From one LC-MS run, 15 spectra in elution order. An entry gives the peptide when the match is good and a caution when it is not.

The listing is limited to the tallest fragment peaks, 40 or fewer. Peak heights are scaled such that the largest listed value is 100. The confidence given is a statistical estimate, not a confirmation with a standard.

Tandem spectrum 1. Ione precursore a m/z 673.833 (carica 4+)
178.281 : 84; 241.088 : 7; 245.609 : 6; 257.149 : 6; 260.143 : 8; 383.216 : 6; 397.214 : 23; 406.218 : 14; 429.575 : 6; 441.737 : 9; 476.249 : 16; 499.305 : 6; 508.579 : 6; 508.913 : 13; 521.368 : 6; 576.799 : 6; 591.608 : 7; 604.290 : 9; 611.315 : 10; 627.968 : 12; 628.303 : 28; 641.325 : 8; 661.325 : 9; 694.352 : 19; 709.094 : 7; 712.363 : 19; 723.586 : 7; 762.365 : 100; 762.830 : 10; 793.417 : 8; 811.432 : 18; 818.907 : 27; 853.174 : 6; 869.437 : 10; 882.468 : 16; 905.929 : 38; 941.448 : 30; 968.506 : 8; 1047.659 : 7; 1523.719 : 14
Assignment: IHTSTATVAC[+71.0371]LPEAEEVEVDIHEK
Reliability: fairly confident
Alternatives: none found
Species: Bacillus subtilis
Peak assignments:
- 397.214: b8-18(2+)
- 406.218: b8(2+)
- 441.737: b9(2+)
- 508.579: y13(3+)
- 604.290: y15(3+)
- 611.315: b6
- 627.968: y16(3+)
- 628.303: y16(3+) iso1
- 641.325: y5
- 694.352: b7-18
- 712.363: b7
- 762.365: y13(2+)
- 793.417: b8-18
- 811.432: b8
- 818.907: y14(2+)
- 869.437: y7
- 882.468: b9
- 905.929: y15(2+)
- 941.448: y16(2+)
- 968.506: y8
- 1523.719: y13

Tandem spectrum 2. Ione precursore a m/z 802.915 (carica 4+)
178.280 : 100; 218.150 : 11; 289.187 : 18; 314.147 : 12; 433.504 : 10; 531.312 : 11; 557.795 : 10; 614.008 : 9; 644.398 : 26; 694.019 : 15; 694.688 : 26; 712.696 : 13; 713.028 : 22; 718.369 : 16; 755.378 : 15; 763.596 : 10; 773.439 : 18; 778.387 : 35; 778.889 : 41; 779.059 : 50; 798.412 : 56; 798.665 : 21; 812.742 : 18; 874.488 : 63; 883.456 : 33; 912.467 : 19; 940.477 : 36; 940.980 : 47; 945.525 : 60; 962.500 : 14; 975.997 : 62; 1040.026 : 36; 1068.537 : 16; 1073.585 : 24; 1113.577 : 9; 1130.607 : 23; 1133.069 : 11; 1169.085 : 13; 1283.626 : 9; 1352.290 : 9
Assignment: RYALPNSEVM[Oxidation]IHQPLGGAQGQATEIEIAAK
Reliability: fairly confident
Alternatives: none found
Molecular formula: C139H226N40O45S | Species: Bacillus subtilis | Stretches of unproven order: R1-Q13, P14-L15, E26-I27, A29-K30
Peak assignments:
- 218.150: y2
- 289.187: y3
- 314.147: internal QGQ
- 531.312: y5
- 644.398: y6
- 712.696: b20(3+)
- 713.028: b20(3+) iso1
- 755.378: b21(3+)
- 773.439: y7
- 778.387: b13(2+)
- 778.889: b13(2+) iso1
- 779.059: b22(3+)
- 798.412: p-18(4+)
- 798.665: p-17(4+)
- 812.742: b23(3+)
- 874.488: y8
- 883.456: b15(2+)
- 940.477: b17(2+)
- 940.980: b17(2+) iso1
- 945.525: y9
- 975.997: b18(2+)
- 1040.026: b19(2+)
- 1068.537: b20(2+)
- 1073.585: y10
- 1113.577: y11-17
- 1130.607: y11

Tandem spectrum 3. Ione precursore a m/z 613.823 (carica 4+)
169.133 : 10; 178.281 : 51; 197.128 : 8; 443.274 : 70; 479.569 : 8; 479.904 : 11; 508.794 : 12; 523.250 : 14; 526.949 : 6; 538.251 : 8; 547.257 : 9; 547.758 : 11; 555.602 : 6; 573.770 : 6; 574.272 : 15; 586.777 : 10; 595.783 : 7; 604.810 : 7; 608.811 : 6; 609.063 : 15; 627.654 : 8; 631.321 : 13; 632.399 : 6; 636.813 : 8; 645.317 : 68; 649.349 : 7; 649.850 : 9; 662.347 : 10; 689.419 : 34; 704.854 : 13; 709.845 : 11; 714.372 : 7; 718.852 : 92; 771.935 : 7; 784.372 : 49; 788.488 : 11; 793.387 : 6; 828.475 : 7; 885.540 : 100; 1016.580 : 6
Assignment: VHTPHGSFETPVFMPVGTLATVK
Reliability: fairly confident
Alternatives: none found
Molecular formula: C113H174N28O31S | Species: Bacillus subtilis | Stretches of unproven order: V1-T10, T18-K23
Peak assignments:
- 169.133: internal PV-28
- 197.128: internal PV
- 443.274: y9(2+)
- 479.569: b13(3+)
- 479.904: b13(3+) iso1
- 508.794: y10(2+)
- 523.250: b14(3+)
- 538.251: b10-18(2+)
- 547.257: b10(2+)
- 547.758: b10(2+) iso1
- 555.602: b15(3+)
- 586.777: b11-18(2+)
- 595.783: b11(2+)
- 632.399: y6
- 645.317: b12(2+)
- 689.419: y7
- 709.845: b13-18(2+)
- 718.852: b13(2+)
- 784.372: b14(2+)
- 788.488: y8
- 885.540: y9
- 1016.580: y10

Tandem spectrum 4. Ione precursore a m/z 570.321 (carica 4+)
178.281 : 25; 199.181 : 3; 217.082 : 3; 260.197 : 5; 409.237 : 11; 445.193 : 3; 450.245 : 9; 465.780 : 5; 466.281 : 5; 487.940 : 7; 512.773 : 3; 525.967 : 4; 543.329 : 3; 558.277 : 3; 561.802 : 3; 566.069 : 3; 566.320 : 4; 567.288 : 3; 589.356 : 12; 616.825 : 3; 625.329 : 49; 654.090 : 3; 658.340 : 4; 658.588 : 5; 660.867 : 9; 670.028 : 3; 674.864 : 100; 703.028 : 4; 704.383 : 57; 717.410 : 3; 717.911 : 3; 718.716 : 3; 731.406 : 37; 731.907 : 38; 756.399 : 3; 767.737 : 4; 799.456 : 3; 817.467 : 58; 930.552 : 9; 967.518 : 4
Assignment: KPVFAIC[+71.0371]HGPQVLIDTDLLK
Reliability: fairly confident
Alternatives: none found
Species: Bacillus subtilis
Peak assignments:
- 217.082: internal DT
- 260.197: y2
- 409.237: y7(2+)
- 445.193: internal IDTD
- 450.245: b12(3+)
- 465.780: y8(2+)
- 466.281: y8(2+) iso1
- 487.940: b13(3+)
- 512.773: b9(2+)
- 543.329: b5
- 566.069: p-17(4+)
- 566.320: p-17(4+) iso1
- 589.356: y5
- 625.329: b11(2+)
- 674.864: b12(2+)
- 704.383: y6
- 731.406: b13(2+)
- 731.907: b13(2+) iso1
- 799.456: y7-18
- 817.467: y7
- 930.552: y8
- 967.518: b8

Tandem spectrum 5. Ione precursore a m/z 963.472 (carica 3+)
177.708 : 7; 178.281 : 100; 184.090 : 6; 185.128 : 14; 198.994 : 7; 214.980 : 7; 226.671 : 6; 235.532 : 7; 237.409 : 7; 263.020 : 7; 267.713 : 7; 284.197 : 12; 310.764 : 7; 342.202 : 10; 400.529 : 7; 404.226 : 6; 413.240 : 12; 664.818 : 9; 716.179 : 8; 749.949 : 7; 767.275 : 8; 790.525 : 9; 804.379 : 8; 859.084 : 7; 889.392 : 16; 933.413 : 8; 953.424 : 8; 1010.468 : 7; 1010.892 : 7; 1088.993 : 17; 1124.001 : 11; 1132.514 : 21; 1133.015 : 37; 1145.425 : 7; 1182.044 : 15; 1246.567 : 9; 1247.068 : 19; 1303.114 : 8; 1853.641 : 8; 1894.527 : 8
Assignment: IAVLEVSGTIQDNGDSSSLLGADGYNHR
Reliability: fairly confident
Alternatives: none found
Molecular formula: C121H194N36O46 | Species: Bacillus subtilis | Stretches of unproven order: I1-A2, G8-I10, Q11-L20, G21-R28
Peak assignments:
- 185.128: b2
- 284.197: b3
- 342.202: internal VLE
- 413.240: internal AVLE
- 889.392: y8
- 953.424: y18(2+)
- 1088.993: y21(2+)
- 1124.001: y22-17(2+)
- 1132.514: y22(2+)
- 1133.015: y22(2+) iso1
- 1182.044: y23(2+)
- 1246.567: y24(2+)
- 1247.068: y24(2+) iso1
- 1303.114: y25(2+)

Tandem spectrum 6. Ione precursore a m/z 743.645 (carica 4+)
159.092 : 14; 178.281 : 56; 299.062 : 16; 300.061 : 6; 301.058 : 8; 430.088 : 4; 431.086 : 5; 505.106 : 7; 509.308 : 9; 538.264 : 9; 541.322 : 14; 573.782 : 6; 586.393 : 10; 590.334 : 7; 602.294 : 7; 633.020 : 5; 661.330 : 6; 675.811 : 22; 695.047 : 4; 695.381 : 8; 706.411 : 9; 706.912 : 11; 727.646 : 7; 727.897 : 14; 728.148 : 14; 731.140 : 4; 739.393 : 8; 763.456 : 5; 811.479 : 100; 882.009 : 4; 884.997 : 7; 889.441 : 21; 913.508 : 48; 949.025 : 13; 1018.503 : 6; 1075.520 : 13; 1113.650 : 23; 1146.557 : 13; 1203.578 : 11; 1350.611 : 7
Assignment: KFQAGELDWAGM[Oxidation]PLGQLPTESLPTLKK
Reliability: fairly confident
Alternatives: none found
Molecular formula: C135H215N33O40S | Species: Bacillus subtilis | Stretches of unproven order: K1-E6, L7-D8, P13-L14, G15-L17, P18-L22, P23-K27
Peak assignments:
- 159.092: imm(W)
- 509.308: internal PLGQL
- 538.264: b9(2+)
- 541.322: y15(3+)
- 573.782: b10(2+)
- 586.393: y5
- 590.334: y16(3+)
- 602.294: b11(2+)
- 633.020: y18(3+)
- 661.330: b6
- 675.811: b12(2+)
- 695.047: y19(3+)
- 695.381: y19(3+) iso1
- 706.411: y13(2+)
- 706.912: y13(2+) iso1
- 727.646: p-64(4+)
- 727.897: p-64(4+) iso1
- 728.148: p-64(4+) iso2
- 739.393: p-17(4+)
- 811.479: y15(2+)
- 884.997: y16(2+)
- 889.441: b8
- 913.508: y17(2+)
- 949.025: y18(2+)
- 1075.520: b9
- 1113.650: y10
- 1146.557: b10
- 1203.578: b11
- 1350.611: b12

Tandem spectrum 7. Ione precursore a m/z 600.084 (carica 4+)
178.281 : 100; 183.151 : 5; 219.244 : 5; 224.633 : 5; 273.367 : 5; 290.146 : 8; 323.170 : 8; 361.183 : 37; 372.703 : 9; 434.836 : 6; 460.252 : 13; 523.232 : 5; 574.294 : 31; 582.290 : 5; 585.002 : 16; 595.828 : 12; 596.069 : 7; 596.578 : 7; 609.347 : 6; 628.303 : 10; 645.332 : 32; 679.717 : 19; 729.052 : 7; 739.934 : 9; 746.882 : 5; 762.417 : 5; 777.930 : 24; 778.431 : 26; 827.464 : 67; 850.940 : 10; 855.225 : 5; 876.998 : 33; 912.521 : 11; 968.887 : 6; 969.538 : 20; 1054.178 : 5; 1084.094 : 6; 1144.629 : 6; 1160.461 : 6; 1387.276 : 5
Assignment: KIDTSIIFITHDLGVVANVADR
Reliability: fairly confident
Alternatives: none found
Molecular formula: C107H177N29O33 | Species: Bacillus subtilis | Stretches of unproven order: K1-G14, D21-R22
Peak assignments:
- 290.146: y2
- 323.170: y6(2+)
- 361.183: y3
- 372.703: y7(2+)
- 460.252: y4
- 574.294: y5
- 585.002: b16(3+)
- 595.828: p-17(4+)
- 628.303: y6-17
- 645.332: y6
- 679.717: b19(3+)
- 777.930: b14(2+)
- 778.431: b14(2+) iso1
- 827.464: b15(2+)
- 876.998: b16(2+)
- 912.521: b17(2+)
- 969.538: b18(2+)

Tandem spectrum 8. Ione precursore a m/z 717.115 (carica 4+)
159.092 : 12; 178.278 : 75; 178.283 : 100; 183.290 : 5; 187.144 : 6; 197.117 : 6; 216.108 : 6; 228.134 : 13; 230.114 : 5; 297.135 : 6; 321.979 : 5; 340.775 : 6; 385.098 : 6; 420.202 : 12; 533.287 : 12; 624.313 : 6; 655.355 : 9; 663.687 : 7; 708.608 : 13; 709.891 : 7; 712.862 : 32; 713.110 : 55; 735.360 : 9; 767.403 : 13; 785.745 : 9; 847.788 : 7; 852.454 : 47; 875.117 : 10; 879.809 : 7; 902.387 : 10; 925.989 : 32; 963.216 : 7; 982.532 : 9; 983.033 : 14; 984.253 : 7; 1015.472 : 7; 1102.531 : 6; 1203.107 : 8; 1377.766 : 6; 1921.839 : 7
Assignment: WGTVEEEALFGIDVHHQTLGIIGMGR
Reliability: fairly confident
Alternatives: none found
Molecular formula: C128H197N35O38S | Species: Bacillus subtilis | Stretches of unproven order: W1-A8, G11-I12, V14-I21, G23-R26
Peak assignments:
- 159.092: imm(W)
- 420.202: y4
- 533.287: y5
- 655.355: y18(3+)
- 709.891: y13(2+)
- 712.862: p-17(4+)
- 713.110: p-17(4+) iso1
- 767.403: y14(2+)
- 852.454: y16(2+)
- 902.387: b8
- 925.989: y17(2+)
- 982.532: y18(2+)
- 983.033: y18(2+) iso1
- 1015.472: b9
- 1203.107: y22-17(2+)

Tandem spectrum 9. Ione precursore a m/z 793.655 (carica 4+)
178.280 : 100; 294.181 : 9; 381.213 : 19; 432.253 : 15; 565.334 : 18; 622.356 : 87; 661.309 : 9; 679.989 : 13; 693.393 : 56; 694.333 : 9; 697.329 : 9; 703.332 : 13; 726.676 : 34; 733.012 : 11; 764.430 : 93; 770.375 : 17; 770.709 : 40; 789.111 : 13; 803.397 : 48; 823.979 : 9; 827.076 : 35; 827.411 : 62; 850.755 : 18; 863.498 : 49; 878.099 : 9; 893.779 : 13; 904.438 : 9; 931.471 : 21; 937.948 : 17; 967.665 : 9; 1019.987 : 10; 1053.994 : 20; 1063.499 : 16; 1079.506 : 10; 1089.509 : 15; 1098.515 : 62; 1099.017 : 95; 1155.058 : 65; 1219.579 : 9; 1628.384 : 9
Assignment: FKESGITPDFTAGHSLGEYSALVAAGALSFK
Reliability: fairly confident
Alternatives: none found
Molecular formula: C145H219N35O45 | Species: Bacillus subtilis | Stretches of unproven order: F1-E18, S20-A21, A27-L28, F30-K31
Peak assignments:
- 294.181: y2
- 381.213: y3
- 432.253: y9(2+)
- 565.334: y5
- 622.356: y6
- 679.989: b19(3+)
- 693.393: y7
- 764.430: y8
- 770.375: b22(3+)
- 770.709: b22(3+) iso1
- 803.397: b23(3+)
- 827.076: b24(3+)
- 827.411: b24(3+) iso1
- 850.755: b25(3+)
- 863.498: y9
- 937.948: b18(2+)
- 1053.994: b20-18(2+)
- 1089.509: b21-18(2+)
- 1098.515: b21(2+)
- 1099.017: b21(2+) iso1
- 1155.058: b22(2+)

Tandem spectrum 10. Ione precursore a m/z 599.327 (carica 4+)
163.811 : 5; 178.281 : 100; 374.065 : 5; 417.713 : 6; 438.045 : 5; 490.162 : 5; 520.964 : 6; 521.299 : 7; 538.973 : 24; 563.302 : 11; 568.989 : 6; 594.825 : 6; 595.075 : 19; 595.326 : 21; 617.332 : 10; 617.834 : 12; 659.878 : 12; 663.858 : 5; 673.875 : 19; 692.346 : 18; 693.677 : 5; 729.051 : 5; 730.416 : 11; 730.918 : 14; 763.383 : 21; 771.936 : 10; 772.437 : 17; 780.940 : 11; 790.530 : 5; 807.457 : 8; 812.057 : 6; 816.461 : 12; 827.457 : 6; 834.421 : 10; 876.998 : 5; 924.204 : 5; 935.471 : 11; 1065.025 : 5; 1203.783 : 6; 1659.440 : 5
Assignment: KANQVLVHIDDLLTAAESSIEK
Reliability: fairly confident
Alternatives: none found
Molecular formula: C104H176N28O36 | Species: Bacillus subtilis | Stretches of unproven order: K1-D11, S18-K22
Peak assignments:
- 417.713: y8(2+)
- 520.964: b14(3+)
- 521.299: b14(3+) iso1
- 563.302: y5
- 594.825: p-18(4+)
- 595.075: p-17(4+)
- 595.326: p-17(4+) iso1
- 617.332: b11(2+)
- 617.834: b11(2+) iso1
- 673.875: b12(2+)
- 692.346: y6
- 730.416: b13(2+)
- 730.918: b13(2+) iso1
- 763.383: y7
- 771.936: b14-18(2+)
- 772.437: b14-18(2+) iso1
- 780.940: b14(2+)
- 807.457: b15-18(2+)
- 816.461: b15(2+)
- 834.421: y8
- 935.471: y9

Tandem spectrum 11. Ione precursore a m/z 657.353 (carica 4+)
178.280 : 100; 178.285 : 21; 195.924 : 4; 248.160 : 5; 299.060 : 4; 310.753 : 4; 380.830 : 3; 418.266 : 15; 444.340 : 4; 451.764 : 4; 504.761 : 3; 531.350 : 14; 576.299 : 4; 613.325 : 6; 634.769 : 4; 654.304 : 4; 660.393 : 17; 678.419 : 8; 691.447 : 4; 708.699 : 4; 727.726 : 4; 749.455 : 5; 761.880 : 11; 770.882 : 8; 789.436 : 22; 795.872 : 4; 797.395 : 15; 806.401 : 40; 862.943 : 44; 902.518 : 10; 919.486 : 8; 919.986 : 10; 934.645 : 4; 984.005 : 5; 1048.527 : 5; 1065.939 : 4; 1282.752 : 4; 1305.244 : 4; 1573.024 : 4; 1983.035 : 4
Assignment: MGIPDRFIEHGSVTALLEEIGLTK
Reliability: fairly confident
Alternatives: none found
Molecular formula: C117H192N30O36S | Species: Bacillus subtilis | Stretches of unproven order: M1-T14, G21-L22, T23-K24
Peak assignments:
- 248.160: y2
- 418.266: y4
- 451.764: y8(2+)
- 531.350: y5
- 613.325: b17(3+)
- 660.393: y6
- 761.880: b14-18(2+)
- 770.882: b14(2+)
- 789.436: y7
- 797.395: b15-18(2+)
- 806.401: b15(2+)
- 862.943: b16(2+)
- 902.518: y8
- 919.486: b17(2+)
- 919.986: b17(2+) iso1
- 984.005: b18(2+)
- 1048.527: b19(2+)

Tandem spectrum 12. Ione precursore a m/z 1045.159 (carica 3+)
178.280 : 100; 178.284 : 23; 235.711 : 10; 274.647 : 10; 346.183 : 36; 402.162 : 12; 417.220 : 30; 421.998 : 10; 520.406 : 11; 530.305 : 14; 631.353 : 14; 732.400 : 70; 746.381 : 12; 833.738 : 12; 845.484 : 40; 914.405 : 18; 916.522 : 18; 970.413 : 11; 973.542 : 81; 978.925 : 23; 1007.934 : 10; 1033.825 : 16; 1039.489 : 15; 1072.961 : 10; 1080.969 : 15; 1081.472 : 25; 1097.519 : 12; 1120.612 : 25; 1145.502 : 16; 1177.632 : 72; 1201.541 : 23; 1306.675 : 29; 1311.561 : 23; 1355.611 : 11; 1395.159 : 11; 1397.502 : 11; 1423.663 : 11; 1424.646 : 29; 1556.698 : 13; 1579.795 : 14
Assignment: GLDYYNHTAFEIMSNAEGFGAITTLAGGGR
Reliability: fairly confident
Alternatives: none found
Molecular formula: C138H205N37O45S | Species: Bacillus subtilis | Stretches of unproven order: G1-E11, M13-S14, N15-A16, G27-R30
Peak assignments:
- 346.183: y4
- 402.162: internal SNAE
- 417.220: y5
- 530.305: y6
- 631.353: y7
- 732.400: y8
- 746.381: y16(2+)
- 845.484: y9
- 914.405: b16(2+)
- 916.522: y10
- 970.413: b17-17(2+)
- 973.542: y11
- 978.925: b17(2+)
- 1039.489: p-17(3+)
- 1080.969: b19(2+)
- 1081.472: b19(2+) iso1
- 1120.612: y12
- 1177.632: y13
- 1201.541: b22(2+)
- 1306.675: y14
- 1311.561: b11
- 1424.646: b12

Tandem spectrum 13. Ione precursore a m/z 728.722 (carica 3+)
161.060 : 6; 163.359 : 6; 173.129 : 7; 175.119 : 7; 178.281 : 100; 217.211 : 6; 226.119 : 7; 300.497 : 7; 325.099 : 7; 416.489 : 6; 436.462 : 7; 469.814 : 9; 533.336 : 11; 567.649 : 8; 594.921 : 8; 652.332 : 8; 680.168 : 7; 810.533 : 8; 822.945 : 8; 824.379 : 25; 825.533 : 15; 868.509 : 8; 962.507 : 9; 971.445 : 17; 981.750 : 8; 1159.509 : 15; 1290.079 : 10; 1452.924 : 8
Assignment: IRPVFVLLSGMFGDYDINK
Reliability: fairly confident
Alternatives: none found
Molecular formula: C102H158N24O27S | Species: Bacillus subtilis | Stretches of unproven order: I1-L7, G10-M11, G13-D14, Y15-I17, N18-K19
Peak assignments:
- 175.119: b3-18(2+)
- 469.814: b8(2+)
- 652.332: y5
- 824.379: y7
- 825.533: b7
- 962.507: b17(2+)
- 971.445: y8
- 1159.509: y10

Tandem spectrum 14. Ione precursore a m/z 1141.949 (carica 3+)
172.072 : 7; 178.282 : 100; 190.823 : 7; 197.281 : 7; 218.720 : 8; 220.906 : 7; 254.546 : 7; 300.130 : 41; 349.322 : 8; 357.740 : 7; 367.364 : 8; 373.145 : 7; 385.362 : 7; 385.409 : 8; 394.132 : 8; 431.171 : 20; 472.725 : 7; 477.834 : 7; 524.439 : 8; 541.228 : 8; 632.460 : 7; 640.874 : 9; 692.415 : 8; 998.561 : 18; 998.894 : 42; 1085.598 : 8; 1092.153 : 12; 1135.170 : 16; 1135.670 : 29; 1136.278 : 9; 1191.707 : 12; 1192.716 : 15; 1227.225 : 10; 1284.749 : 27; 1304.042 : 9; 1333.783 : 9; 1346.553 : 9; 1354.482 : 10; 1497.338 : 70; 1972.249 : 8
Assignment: GNQMPDDVNALSPQIIIGAQYIQTAGVALGLKK
Reliability: doubtful
Alternatives: GNQMPDDVNALSPQIIIGAQYIQTAGVALGIKK [doubtful]
Peak assignments (best match):
- 172.072: b2
- 300.130: b3
- 431.171: b4
- 541.228: internal PDDVN
- 1135.170: y22(2+)
- 1135.670: y22(2+) iso1
- 1136.278: p-17(3+)
- 1191.707: y23(2+)
- 1227.225: y24(2+)
- 1333.783: y26(2+)
- 1497.338: y29(2+)

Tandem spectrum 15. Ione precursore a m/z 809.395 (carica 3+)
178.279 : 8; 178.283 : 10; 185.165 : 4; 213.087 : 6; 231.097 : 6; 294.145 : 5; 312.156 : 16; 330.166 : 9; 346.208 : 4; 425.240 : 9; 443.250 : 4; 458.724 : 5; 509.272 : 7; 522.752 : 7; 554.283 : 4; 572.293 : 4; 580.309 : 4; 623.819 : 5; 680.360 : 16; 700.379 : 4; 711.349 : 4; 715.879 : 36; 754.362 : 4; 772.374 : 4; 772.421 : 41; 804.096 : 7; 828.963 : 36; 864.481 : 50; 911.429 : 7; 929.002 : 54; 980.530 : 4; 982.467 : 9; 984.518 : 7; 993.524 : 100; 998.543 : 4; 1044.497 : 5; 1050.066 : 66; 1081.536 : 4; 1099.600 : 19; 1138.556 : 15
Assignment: MC[+71.0371]NQIAIAAGMIGVAEAMAYAQK
Reliability: fairly confident
Alternatives: none found
Species: Bacillus subtilis
Peak assignments:
- 346.208: y3
- 509.272: y4
- 580.309: y5
- 711.349: y6
- 911.429: y8
- 982.467: y9
- 1044.497: b10
- 1081.536: y10
- 1138.556: y11

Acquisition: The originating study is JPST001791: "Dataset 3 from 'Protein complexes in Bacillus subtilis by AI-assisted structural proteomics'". Sample from Bacillus subtilis subsp. subtilis str. 168. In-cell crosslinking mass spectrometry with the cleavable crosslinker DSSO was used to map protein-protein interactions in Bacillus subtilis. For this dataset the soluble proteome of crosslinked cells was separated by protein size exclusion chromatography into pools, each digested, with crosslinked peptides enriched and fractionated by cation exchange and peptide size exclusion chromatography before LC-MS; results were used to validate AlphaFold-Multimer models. The sample: strain: 168; material: cells, soluble proteome; treatment: in-cell crosslinking with DSSO; extract: crosslinked peptides enriched by cation exchange and size exclusion chromatography. Peptides were generated by digestion with trypsin. The peptides were measured on Orbitrap Fusion Lumos.